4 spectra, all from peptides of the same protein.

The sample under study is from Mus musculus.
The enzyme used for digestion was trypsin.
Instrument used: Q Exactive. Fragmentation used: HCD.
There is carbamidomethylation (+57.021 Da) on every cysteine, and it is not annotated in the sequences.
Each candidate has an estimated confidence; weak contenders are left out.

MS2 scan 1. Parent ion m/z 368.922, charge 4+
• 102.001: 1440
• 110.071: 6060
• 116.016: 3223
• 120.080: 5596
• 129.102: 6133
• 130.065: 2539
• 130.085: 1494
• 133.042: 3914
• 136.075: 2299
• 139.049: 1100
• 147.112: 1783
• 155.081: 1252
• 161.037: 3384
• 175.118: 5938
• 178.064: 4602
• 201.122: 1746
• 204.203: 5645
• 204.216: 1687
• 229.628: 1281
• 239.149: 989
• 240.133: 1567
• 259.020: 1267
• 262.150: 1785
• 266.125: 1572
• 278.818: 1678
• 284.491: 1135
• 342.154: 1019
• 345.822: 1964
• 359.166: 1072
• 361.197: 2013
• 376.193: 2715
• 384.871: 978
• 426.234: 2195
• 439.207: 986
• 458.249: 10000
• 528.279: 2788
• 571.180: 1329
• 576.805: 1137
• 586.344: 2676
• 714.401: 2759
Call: CCPGFHQKPWR, very strong
Identified fragments: 110.071 is imm. H, 120.080 is imm. F, 133.042 is a1, 155.081 is int PG, 175.118 is y1, 229.628 is y3^2, 266.125 is int HQ, 284.491 is y6^3, 342.154 is int GFH, 361.197 is y2, 384.871 is y9^3, 426.234 is y6^2, 439.207 is int PGFH, 458.249 is y3, 528.279 is y8^2, 576.805 is y9^2, 586.344 is y4, 714.401 is y5

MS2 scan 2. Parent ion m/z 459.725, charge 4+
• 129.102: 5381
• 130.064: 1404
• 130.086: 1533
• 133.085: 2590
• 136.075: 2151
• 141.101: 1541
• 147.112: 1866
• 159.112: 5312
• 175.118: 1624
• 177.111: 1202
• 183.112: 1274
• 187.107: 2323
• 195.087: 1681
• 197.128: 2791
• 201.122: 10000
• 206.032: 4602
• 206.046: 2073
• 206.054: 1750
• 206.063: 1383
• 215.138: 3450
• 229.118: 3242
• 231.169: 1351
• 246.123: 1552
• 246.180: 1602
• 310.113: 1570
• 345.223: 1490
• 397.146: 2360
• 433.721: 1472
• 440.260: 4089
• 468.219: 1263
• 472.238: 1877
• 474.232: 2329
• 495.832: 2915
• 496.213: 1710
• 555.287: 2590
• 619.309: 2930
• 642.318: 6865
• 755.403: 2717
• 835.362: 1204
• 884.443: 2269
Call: DLKDFM[+15.9949]SVELSDGHVK, very strong
Identified fragments: 129.102 is y1-H2O, 130.086 is y1-NH3, 147.112 is y1, 159.112 is int SV-CO, 187.107 is int SV, 195.087 is int GH, 201.122 is a2, 229.118 is b2, 246.180 is y2, 310.113 is int DGH, 397.146 is int SDGH, 433.721 is y8-H2O^2, 440.260 is y4, 472.238 is b4, 555.287 is y5, 619.309 is b5, 642.318 is y6, 755.403 is y7, 835.362 is b7-H2O, 884.443 is y8

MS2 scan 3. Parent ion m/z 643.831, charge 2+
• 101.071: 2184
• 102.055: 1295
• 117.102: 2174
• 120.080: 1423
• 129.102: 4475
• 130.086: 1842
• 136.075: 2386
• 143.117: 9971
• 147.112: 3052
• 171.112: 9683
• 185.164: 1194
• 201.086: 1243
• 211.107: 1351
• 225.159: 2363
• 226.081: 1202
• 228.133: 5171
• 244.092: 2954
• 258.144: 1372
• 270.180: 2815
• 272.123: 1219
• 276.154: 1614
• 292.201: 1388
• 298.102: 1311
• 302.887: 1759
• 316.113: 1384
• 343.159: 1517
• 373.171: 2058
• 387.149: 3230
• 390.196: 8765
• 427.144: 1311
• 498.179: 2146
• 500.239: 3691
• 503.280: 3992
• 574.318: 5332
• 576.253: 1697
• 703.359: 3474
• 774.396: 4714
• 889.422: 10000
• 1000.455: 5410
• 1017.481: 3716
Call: GLVQDAEAINEK, very strong
Identified fragments: 101.071 is imm. Q, 102.055 is imm. E, 129.102 is y1-H2O, 130.086 is y1-NH3, 143.117 is a2, 147.112 is y1, 171.112 is b2, 201.086 is int AE, 228.133 is int VQ, 244.092 is int QD, 258.144 is y2-H2O, 270.180 is b3, 272.123 is int AEA, 276.154 is y2, 298.102 is int DAE-H2O, 316.113 is int DAE, 343.159 is int VQD, 373.171 is y3-NH3, 387.149 is int DAEA, 390.196 is y3, 500.239 is y9-H2O^2, 503.280 is y4, 574.318 is y5, 703.359 is y6, 774.396 is y7, 889.422 is y8, 1000.455 is y9-NH3, 1017.481 is y9

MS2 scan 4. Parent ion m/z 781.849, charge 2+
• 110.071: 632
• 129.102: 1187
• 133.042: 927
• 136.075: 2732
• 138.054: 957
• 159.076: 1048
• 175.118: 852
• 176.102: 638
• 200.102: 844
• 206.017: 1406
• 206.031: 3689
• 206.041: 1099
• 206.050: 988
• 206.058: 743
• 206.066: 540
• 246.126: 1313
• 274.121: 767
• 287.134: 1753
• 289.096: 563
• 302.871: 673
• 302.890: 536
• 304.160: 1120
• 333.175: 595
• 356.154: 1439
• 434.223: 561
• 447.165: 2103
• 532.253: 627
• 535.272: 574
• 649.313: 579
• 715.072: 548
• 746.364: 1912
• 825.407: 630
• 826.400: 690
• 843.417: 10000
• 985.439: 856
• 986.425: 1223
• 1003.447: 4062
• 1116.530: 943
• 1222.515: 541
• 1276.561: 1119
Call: TGQCICPPNTTGEK, very strong
Identified fragments: 129.102 is y1-H2O, 133.042 is imm. C(cam), 159.076 is b2, 246.126 is int CI-CO, 274.121 is int CI, 287.134 is b3, 289.096 is int QC, 333.175 is y3, 434.223 is y4, 447.165 is b4, 535.272 is y5, 649.313 is y6, 746.364 is y7, 825.407 is y8-H2O, 843.417 is y8, 985.439 is y9-H2O, 986.425 is y9-NH3, 1003.447 is y9, 1116.530 is y10, 1276.561 is y11

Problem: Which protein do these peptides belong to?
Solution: Laminin subunit alpha-2 (Lama2, Q60675).